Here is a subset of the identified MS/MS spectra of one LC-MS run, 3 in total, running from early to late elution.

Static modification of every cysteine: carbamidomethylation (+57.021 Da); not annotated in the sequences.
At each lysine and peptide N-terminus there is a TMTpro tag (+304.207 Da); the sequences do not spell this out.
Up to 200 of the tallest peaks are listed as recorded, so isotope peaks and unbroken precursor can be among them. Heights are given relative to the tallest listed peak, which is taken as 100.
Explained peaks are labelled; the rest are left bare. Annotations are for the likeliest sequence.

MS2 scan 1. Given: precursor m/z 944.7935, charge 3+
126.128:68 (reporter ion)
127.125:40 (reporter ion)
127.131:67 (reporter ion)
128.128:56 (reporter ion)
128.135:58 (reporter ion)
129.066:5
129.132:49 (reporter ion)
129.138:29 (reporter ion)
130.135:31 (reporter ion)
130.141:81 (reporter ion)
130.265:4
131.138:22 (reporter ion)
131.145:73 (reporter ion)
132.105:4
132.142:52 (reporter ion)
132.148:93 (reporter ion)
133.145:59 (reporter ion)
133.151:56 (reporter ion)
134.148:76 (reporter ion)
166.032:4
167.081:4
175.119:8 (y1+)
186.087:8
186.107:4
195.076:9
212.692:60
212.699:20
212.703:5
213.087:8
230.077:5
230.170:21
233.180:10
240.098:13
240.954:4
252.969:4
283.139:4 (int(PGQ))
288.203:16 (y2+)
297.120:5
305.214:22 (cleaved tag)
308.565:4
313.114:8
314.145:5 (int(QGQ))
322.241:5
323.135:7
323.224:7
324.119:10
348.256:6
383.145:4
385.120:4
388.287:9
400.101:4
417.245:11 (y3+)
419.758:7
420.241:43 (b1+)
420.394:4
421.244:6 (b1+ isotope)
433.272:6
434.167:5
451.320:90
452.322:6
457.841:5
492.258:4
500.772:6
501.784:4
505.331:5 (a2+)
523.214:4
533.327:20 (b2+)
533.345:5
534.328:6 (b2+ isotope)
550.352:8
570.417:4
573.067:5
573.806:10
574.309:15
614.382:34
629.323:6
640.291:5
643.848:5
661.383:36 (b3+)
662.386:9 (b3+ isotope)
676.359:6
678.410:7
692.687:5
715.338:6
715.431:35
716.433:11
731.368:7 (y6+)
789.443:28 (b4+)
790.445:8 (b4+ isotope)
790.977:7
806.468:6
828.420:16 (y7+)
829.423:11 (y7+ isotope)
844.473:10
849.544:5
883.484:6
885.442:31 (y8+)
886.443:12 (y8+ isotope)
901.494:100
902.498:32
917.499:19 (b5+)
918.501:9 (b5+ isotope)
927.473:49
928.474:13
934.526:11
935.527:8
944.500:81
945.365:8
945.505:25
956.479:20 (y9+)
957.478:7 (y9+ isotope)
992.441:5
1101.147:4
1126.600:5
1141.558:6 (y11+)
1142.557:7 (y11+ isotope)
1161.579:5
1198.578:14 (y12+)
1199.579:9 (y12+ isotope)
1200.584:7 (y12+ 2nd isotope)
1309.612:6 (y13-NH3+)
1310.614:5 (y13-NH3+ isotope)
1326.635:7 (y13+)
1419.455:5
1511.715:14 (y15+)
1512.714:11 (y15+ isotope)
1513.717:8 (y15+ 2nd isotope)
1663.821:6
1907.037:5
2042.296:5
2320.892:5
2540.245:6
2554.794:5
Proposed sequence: DLQQQM[Oxidation]EQGQQGGQAGPGQEELR
Probability correct: 90%
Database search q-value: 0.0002

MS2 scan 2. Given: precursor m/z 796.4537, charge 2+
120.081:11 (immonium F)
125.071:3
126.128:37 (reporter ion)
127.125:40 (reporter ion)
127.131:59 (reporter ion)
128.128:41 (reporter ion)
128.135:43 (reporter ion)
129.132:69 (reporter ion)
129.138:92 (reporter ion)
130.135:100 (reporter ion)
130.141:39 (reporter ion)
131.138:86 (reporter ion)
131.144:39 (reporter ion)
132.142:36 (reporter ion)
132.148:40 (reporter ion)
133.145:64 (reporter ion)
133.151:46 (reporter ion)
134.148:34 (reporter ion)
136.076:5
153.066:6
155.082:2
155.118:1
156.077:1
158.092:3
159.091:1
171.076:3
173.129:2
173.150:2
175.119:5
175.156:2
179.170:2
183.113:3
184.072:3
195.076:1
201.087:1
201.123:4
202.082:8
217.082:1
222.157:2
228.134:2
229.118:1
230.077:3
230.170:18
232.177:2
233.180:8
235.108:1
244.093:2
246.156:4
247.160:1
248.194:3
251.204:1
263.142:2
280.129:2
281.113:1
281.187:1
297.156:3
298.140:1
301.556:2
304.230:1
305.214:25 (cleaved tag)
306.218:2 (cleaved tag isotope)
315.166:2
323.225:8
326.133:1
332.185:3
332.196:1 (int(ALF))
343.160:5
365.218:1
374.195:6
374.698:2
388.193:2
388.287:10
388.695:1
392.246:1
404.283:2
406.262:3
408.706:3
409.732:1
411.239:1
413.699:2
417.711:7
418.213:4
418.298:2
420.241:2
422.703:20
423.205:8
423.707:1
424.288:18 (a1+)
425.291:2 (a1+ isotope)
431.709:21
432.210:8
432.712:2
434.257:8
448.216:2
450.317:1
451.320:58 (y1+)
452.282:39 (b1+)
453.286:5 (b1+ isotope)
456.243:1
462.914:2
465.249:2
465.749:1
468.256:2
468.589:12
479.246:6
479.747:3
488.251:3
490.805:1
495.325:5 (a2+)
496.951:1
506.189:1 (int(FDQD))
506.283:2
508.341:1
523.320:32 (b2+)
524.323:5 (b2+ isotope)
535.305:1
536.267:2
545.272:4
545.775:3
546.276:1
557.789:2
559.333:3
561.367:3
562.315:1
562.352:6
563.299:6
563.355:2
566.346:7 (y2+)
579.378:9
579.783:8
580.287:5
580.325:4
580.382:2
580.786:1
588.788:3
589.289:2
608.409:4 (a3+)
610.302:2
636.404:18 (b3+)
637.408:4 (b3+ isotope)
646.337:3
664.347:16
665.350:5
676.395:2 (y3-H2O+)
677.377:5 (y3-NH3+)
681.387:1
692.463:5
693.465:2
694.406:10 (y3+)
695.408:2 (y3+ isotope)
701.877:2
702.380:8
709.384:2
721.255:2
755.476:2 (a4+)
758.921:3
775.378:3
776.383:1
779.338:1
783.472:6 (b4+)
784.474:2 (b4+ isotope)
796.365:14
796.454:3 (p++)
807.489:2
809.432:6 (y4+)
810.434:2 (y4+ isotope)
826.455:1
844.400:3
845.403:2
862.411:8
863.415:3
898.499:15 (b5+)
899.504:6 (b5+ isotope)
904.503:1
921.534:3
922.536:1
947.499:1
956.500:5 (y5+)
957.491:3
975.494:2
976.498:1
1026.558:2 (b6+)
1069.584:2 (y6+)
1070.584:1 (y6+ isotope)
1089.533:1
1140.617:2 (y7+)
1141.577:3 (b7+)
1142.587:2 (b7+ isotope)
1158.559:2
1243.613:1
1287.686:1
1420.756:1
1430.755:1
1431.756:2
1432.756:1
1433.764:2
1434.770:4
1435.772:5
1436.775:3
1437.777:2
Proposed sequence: FALFDQDK
Probability correct: 99%
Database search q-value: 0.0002

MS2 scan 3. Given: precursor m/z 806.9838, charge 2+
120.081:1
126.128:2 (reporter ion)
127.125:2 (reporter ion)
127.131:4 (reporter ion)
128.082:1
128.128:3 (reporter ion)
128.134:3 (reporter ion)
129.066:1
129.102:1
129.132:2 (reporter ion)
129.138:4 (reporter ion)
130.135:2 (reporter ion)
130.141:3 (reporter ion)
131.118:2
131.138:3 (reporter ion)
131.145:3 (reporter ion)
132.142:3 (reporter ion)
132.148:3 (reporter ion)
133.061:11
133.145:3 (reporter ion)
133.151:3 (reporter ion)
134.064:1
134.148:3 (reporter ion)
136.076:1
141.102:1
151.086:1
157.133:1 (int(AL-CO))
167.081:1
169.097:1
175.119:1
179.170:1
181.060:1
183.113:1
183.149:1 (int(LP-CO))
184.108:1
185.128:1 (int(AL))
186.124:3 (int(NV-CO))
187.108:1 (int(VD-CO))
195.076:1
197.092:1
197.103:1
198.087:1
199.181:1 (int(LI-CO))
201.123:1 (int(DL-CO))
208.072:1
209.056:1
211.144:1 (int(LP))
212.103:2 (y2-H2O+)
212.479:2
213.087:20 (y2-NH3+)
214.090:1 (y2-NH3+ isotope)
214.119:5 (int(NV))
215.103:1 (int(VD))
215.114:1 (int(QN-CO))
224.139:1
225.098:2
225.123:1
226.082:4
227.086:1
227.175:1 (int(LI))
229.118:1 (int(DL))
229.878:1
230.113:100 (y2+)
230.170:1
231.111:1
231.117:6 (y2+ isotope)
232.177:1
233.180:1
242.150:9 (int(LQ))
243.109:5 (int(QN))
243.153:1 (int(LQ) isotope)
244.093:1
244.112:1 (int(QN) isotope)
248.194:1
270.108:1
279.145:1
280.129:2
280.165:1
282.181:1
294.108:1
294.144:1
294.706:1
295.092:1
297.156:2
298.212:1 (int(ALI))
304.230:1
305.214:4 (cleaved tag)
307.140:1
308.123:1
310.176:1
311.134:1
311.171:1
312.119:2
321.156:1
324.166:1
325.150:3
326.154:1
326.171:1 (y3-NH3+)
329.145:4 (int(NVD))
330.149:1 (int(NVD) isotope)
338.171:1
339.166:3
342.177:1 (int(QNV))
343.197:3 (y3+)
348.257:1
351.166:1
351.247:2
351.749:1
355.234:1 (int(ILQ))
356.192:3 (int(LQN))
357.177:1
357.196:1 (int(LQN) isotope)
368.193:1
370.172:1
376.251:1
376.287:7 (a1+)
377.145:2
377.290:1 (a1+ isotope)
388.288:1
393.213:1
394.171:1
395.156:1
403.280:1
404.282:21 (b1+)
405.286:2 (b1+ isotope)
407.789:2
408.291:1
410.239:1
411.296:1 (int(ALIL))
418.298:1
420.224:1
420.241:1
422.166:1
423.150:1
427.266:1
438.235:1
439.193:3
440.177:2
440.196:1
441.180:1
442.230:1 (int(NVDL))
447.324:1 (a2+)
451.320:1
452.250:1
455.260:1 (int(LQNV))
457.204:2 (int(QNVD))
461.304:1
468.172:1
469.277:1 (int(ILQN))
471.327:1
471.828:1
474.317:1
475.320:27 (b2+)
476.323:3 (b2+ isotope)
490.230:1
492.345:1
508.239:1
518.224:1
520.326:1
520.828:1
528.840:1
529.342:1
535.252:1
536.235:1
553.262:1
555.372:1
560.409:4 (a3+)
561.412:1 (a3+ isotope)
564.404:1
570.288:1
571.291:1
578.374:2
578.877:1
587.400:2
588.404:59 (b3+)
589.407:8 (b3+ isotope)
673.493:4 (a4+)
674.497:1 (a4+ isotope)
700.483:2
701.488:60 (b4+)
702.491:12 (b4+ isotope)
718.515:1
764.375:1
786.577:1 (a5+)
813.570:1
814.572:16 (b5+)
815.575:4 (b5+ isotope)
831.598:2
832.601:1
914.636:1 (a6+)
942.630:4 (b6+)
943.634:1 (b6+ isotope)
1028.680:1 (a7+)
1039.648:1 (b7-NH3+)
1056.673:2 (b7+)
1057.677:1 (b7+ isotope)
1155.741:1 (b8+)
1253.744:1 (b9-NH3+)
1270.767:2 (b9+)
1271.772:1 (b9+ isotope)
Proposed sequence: VALILQNVDLPN
Probability correct: 99%
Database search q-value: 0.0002
Protein match: 1,4-alpha-glucan branching enzyme (Gbe1, A0A0G2JTB2)
Protein's organism: Rattus norvegicus

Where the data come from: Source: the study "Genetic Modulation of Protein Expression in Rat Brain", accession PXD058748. The sample was sourced from Rattus norvegicus. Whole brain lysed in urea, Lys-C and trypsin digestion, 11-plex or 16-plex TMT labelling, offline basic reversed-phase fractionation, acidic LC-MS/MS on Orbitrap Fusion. Sample details: material: whole brain. Proteins were cut into peptides with trypsin. Instrument: Orbitrap Fusion; fragmentation: HCD.